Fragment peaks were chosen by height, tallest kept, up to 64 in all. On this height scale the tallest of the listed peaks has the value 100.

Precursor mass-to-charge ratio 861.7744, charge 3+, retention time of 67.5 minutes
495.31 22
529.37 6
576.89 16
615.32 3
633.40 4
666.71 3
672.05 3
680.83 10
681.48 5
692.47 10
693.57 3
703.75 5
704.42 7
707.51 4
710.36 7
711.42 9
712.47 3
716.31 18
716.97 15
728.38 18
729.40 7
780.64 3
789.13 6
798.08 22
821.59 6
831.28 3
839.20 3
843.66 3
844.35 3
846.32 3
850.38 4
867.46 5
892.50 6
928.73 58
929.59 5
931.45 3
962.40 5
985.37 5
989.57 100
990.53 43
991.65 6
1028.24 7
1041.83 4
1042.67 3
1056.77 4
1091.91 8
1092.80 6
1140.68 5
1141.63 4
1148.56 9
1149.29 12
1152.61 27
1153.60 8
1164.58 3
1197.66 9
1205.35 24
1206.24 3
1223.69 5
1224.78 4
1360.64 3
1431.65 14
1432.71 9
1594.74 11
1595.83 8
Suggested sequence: AGATTVNIPDTVGYAYPAEYGALIR (confident)
Formula: C117H179N29O37
Error: -0.1 ppm
Intensity explained: 77%
Bonds covered: 13 of 24
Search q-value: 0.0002
Measured neutral mass: 2582.301 Da
Order not fixed by the main ion series: A1-N7, P9-V12, G21-L23
Annotation: 989.57 -> y9+ | 928.73 -> y17++ | 990.53 -> y9+ 13C | 1152.61 -> y10+ | 1205.35 -> b24++ | 495.31 -> y9++ | 798.08 -> b16++ | 728.38 -> b8+ | 716.31 -> b15++ | 576.89 -> y10++ | 1431.65 -> b15+ | 1594.74 -> b16+ | 692.47 -> y6+ | 680.83 -> b14++ | 1197.66 -> b13+ | 711.42 -> b8-NH3+ | 1148.56 -> b23++ | 1432.71 -> b15+ 13C | 1153.60 -> y10+ 13C | 1595.83 -> b16+ 13C | 710.36 -> b8-H2O+ | 729.40 -> b8+ 13C | 892.50 -> y8+ | 529.37 -> y5+ | 821.59 -> y7+ | 1223.69 -> y11+ | 1140.68 -> b12+ | 1224.78 -> y11+ 13C | 1141.63 -> b12+ 13C | 693.57 -> y6+ 13C | 1360.64 -> b14+ | 615.32 -> b7+ | 712.47 -> b8-NH3+ 13C

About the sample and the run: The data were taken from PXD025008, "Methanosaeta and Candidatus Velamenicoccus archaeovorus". Conditions of this sample: run type: fraction series; organism: Methanosaeta and Candidatus Velamenicoccus archaeovorus (enrichment culture); material: cells; medium: methanogenic medium with limonene as carbon source; extract: 10 000 S pellet (10kS cells); fraction: gel slice 01. The digesting enzyme was trypsin. The fragmentation method was CID, and the measurements were made on LTQ Orbitrap Velos. Expect fragment mass errors of up to 0.5 m/z.